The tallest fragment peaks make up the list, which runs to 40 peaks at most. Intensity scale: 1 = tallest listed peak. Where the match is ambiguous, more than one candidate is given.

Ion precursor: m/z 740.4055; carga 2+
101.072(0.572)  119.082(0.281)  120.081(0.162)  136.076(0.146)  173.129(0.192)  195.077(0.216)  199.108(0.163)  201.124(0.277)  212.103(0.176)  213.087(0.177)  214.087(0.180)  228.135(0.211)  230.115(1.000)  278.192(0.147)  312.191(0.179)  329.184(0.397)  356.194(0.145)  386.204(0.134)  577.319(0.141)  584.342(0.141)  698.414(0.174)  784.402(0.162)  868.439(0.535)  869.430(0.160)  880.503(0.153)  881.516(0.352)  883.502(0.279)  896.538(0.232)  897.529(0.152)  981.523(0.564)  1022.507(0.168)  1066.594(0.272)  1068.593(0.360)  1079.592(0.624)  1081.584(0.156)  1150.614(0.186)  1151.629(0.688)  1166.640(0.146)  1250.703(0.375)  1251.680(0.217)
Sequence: TQVGLIQYANNPR[+6.0201]
Conf.: firm, 99%
Molecular formula: C58[13C]6H104N20O20; Mass error: +1.9 ppm
Fragment ions:
278.192	y2
577.319	y5
868.439	y7
981.523	y8
1151.629	y10
1250.703	y11
230.115	b2
329.184	b3
386.204	b4
212.103	b2-H2O
213.087	b2-NH3
228.135	int(QV)
101.072	imm. Q
136.076	imm. Y

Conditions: The sample analysed here came from Homo sapiens. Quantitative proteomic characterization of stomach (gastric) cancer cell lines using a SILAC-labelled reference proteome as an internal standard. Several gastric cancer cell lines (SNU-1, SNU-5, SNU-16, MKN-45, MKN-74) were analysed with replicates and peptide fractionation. Digestion: trypsin. Instrument: Q Exactive, HCD.